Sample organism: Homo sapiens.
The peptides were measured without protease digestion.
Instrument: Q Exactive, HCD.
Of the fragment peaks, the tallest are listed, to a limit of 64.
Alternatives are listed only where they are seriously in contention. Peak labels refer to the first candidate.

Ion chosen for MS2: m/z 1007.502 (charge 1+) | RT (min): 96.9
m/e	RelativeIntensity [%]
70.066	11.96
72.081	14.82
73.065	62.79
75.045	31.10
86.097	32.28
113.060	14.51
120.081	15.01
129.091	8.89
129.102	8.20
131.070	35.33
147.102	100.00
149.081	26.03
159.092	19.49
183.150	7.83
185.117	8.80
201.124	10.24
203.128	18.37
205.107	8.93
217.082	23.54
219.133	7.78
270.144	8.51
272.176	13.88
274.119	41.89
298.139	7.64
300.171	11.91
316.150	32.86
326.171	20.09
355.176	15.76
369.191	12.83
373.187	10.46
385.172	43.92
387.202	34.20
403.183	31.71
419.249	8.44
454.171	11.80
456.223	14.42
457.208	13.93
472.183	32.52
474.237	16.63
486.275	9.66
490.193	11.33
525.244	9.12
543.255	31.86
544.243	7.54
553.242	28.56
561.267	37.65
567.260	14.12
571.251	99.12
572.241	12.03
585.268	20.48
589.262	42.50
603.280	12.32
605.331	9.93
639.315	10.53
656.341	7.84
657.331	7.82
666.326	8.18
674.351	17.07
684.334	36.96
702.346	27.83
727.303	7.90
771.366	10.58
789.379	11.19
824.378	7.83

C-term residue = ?
L/I, leucine or isoleucine.

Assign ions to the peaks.
immonium V = 72.081, immonium L/I = 86.097, immonium W = 159.092, y2-H2O = 201.124, b2 = 217.082, y2 = 219.133, b3 = 316.150, internal VSW-H2O = 355.176, internal SWI-H2O = 369.191, internal VSW = 373.187, b4-H2O = 385.172, internal SWI = 387.202, b4 = 403.183, y4 = 419.249, internal SWIS = 474.237, a5 = 561.267, b5-H2O = 571.251, b5 = 589.262, y5 = 605.331, y6-H2O = 674.351, b6-H2O = 684.334, b6 = 702.346, b7-H2O = 771.366, b7 = 789.379

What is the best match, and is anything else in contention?
SEVSWISSI
Confidence: near certain
Alternative assignments: none

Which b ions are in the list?
b2, b3, b4, b5, b6 and b7.